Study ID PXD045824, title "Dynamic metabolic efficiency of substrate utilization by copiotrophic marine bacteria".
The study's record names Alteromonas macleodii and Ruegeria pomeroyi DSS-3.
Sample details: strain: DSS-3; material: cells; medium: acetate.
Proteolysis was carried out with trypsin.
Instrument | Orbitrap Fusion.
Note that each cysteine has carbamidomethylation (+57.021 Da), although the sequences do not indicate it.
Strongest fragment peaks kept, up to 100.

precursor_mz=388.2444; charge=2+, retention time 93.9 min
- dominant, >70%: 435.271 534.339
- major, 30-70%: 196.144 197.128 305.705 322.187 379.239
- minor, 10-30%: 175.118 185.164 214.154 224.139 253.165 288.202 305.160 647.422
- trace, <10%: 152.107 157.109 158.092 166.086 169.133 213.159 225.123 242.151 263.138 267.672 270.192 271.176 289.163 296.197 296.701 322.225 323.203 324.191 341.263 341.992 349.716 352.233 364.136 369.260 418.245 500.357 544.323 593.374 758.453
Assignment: VLAGLFR, favoured
Neutral mass: 774.474 Da
Ion assignments:
157.109,y1-H2O
158.092,y1-NH3
175.118,y1
185.164,a2
213.159,b2
242.151,int LAG
305.160,y2-NH3
322.187,y2
323.203,b4-H2O
379.239,p-H2O 2+
418.245,y3-NH3
435.271,y3